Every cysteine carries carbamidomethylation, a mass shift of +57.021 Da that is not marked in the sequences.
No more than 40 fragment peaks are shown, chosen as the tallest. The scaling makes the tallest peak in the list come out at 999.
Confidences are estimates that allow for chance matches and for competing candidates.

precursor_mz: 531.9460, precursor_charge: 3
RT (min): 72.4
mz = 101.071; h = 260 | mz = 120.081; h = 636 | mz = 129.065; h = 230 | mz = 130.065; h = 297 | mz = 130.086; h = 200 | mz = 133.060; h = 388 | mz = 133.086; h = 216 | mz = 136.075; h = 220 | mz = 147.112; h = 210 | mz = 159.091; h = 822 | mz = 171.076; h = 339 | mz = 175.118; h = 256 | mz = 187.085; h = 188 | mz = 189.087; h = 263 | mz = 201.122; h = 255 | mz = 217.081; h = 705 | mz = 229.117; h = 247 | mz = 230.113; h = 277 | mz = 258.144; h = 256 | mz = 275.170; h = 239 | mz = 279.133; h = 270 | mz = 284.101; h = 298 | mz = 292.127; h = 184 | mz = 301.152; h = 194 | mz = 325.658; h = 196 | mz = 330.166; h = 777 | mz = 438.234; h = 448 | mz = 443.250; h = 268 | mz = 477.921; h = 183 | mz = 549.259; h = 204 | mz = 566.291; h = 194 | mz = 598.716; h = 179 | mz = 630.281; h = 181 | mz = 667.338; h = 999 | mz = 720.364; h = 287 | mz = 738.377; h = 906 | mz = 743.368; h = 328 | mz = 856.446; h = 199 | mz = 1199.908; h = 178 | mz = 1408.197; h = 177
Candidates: {"TEVLWNLATQYQK": "firm"}
Chemical formula: C73H112N18O22
Share of listed intensity explained: 62%
Protein: Uncharacterized protein LOC116288498 isoform X1 (LOC116288498, A0A6P8HF14)
Residues: 648-660
Neutral mass: 1592.816 Da
Fragment matches: 147.112: y1+, 275.170: y2+, 438.234: y3+, 566.291: y4+, 667.338: y5+, 738.377: y6+, 330.166: b3+, 443.250: b4+, 743.368: b6+, 856.446: b7+, 130.086: y1-NH3+, 258.144: y2-NH3+, 549.259: y4-NH3+, 325.658: y5-NH3++, 720.364: y6-H2O+, 201.122: int(EV-CO), 229.117: int(EV), 230.113: int(TQ), 292.127: int(QY), 301.152: int(ATQ), 101.071: immonium Q, 136.075: immonium Y, 159.091: immonium W

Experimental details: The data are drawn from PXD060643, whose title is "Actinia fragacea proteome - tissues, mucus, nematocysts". The biological material was derived from Actinia fragacea. Sample details: material: nematocysts; extract: SDT buffer protein extract, trypsin digest. Proteins were subjected to digestion with trypsin. Mass spectrometer used: Q Exactive HF.